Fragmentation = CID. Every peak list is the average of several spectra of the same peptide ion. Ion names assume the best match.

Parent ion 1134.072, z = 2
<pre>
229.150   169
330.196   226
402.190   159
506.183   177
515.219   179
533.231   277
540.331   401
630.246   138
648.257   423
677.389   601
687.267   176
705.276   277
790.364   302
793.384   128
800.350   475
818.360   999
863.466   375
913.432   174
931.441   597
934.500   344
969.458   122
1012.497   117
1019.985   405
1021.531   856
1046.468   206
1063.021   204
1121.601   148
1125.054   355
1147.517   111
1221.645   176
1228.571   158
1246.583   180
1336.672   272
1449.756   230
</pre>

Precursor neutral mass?
Subtract 1.00728 from the m/z and multiply the result by 2: 2266.129 Da.

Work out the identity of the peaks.
229.15 y2; 330.20 y3; 540.33 y5; 677.39 y6; 863.47 y7; 934.50 y8; 1021.53 y9; 1221.65 y11; 1336.67 y12; 1449.76 y13; 1012.50 y19^2; 1063.02 y20^2; 402.19 b5; 533.23 b6; 648.26 b7; 705.28 b8; 818.36 b9; 931.44 b10; 1046.47 b11; 1147.52 b12; 1246.58 b13; 969.46 b19^2; 1019.99 b20^2; 515.22 b6-H2O; 630.25 b7-H2O; 687.27 b8-H2O; 800.35 b9-H2O; 913.43 b10-H2O; 1228.57 b13-H2O; 790.36 a9; 1125.05 precursor-H2O^2

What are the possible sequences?
AATGTMDGIIDTVSAWHPITPL
Match confidence: very high

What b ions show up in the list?
b5, b6, b7, b8, b9, b10, b11, b12, b13, b19 and b20.

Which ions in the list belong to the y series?
y2, y3, y5, y6, y7, y8, y9, y11, y12, y13, y19 and y20.